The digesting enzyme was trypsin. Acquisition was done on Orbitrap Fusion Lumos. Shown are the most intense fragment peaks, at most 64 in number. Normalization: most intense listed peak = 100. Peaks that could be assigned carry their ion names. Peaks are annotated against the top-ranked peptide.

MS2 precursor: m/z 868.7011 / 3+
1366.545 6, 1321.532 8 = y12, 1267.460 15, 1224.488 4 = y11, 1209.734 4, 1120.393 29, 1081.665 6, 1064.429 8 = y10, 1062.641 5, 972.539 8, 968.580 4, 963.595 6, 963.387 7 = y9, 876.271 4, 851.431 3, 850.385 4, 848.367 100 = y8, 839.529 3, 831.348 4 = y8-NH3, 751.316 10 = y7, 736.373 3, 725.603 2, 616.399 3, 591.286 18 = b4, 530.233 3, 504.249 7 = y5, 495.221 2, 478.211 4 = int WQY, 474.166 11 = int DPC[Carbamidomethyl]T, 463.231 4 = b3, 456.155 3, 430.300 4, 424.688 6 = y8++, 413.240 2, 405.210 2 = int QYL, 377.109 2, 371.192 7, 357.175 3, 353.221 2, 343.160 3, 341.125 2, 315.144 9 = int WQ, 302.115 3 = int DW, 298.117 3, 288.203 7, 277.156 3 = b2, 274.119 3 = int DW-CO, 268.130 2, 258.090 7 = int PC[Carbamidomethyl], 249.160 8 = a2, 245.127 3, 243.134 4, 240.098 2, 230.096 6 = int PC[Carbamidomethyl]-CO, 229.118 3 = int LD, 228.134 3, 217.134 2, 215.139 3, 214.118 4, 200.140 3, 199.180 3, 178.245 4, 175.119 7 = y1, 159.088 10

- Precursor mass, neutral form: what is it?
  The neutral mass is 2603.081 Da, from (m/z − 1.00728) × 3.

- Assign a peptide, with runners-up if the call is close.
  YLWQYLDWDPC[Carbamidomethyl]TDPC[Carbamidomethyl]SGGSQR (99%)

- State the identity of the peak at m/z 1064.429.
  The signal at m/z 1064.429 corresponds to y10, namely the last 10 residues (TDPCSGGSQR), charge 1+.

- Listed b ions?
  b2, b3 and b4.